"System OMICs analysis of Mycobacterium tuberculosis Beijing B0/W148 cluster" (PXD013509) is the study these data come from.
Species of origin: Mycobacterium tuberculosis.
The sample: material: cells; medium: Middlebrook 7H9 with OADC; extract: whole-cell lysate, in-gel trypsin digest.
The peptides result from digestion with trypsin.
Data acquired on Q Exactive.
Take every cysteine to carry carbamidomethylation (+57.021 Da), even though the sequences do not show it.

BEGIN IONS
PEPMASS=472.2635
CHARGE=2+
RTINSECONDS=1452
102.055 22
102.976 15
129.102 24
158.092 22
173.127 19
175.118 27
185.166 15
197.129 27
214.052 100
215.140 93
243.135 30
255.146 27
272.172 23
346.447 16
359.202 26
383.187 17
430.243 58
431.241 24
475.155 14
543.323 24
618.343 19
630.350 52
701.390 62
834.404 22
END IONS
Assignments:
  175.118 y1+
  272.172 y2+
  359.202 y3+
  430.243 y4+
  543.323 y5+
  630.350 y6+
  701.390 y7+
  243.135 b2+
  158.092 y1-NH3+
  255.146 y2-NH3+
  383.187 b4-H2O+
  102.055 a1+
  215.140 a2+
Match: ELASLASPR
Reliability: firm, 99%
Alternative assignments: none found
Chemical formula: C40H70N12O14
Monoisotopic mass: 942.5134 Da
Precursor mass error: -1.1 ppm
Explained intensity: 62%
Bond coverage: 7 of 8
Source protein: Triosephosphate isomerase (tpiA, P9WG43)
Measured neutral mass: 942.512 Da
Residues the ladder does not order: E1-L2